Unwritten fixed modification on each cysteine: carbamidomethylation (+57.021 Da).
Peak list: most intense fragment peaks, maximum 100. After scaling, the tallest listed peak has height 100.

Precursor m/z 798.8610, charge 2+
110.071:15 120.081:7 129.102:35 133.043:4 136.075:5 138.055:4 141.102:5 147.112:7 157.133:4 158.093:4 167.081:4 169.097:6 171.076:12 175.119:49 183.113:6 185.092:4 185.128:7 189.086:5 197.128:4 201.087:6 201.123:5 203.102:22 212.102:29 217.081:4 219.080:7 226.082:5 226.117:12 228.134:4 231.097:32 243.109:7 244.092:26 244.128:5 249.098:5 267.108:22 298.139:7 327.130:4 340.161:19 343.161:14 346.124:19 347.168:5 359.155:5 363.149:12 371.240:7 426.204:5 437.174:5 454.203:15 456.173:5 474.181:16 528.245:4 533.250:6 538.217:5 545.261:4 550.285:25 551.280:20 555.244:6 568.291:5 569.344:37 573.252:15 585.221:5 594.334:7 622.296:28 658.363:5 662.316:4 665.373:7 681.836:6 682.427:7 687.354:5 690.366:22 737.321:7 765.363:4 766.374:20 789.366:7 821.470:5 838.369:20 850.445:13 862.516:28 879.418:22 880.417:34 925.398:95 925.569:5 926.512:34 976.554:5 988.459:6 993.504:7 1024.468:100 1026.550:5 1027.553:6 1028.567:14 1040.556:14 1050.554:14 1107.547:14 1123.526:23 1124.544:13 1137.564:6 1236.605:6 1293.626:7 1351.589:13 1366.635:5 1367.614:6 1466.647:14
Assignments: 120.081 imm(F); 158.093 y1-NH3; 175.119 y1; 203.102 a2; 231.097 b2; 343.161 internal-DQV; 346.124 b3; 347.168 y3; 454.203 y8-H2O²⁺; 456.173 b4-H2O; 474.181 b4; 555.244 b5-H2O; 573.252 b5; 622.296 y5; 737.321 y6; 838.369 y7; 925.398 y8; 1024.468 y9; 1123.526 y10; 1366.635 y12
Best match: TEDQVVSTDFQGDR 0.99
PTMs: none
Elemental formula: C65H101N19O28
Monoisotopic mass: 1595.7063 Da
Error: +0.7 ppm
Share of listed intensity explained: 37%
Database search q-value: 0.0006
Specificity: one end was not made by the enzyme

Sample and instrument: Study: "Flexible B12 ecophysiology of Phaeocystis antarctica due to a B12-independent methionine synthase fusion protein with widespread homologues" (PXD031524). This one is from Phaeocystis antarctica. Digestion enzyme: trypsin. Instrument used: Q Exactive.